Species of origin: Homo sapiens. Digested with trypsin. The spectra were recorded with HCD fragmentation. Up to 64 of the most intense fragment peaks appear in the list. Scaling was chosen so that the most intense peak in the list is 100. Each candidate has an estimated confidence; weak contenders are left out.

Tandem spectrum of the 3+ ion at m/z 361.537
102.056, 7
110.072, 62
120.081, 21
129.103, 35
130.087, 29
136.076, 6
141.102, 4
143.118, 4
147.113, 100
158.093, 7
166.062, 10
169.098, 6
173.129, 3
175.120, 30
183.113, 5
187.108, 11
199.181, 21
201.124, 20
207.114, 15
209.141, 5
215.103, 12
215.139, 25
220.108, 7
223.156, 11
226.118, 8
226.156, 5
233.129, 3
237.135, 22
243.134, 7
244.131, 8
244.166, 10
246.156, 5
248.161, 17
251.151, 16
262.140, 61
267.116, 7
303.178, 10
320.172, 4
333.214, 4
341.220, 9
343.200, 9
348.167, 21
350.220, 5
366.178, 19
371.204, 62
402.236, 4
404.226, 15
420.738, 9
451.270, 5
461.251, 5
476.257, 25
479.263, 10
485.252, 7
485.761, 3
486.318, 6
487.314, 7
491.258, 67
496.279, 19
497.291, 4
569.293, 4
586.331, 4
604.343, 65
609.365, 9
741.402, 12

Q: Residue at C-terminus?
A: Arginine [R].

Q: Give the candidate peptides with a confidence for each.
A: LEVHLSTGAR
Match confidence: 99%

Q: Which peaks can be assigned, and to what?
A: Imm-E at 102.06 | Imm-H at 110.07 | y1-17 at 158.09 | internal LS-28 at 173.13 | y1 at 175.12 | internal LS-18 at 183.11 | internal LS at 201.12 | internal VH-28 at 209.14 | a2 at 215.14 | internal HL-28 at 223.16 | internal VH at 237.14 | b2 at 243.13 | y2 at 246.16 | internal HL at 251.15 | y3 at 303.18 | internal EVH-18 at 348.17 | internal VHL at 350.22 | internal EVH at 366.18 | y7^2 at 371.20 | y4 at 404.23 | y8^2 at 420.74 | a4 at 451.27 | b4-18 at 461.25 | y9-18^2 at 476.26 | b4 at 479.26 | y5 at 491.26 | y6-18 at 586.33 | y6 at 604.34 | y7 at 741.40

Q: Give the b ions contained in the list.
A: b2 and b4.

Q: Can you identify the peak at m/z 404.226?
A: Identity of m/z 404.226: y4 - the last 4 residues (TGAR), charge 1+.

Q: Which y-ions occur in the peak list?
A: y1, y2, y3, y4, y5, y6, y7 and y8.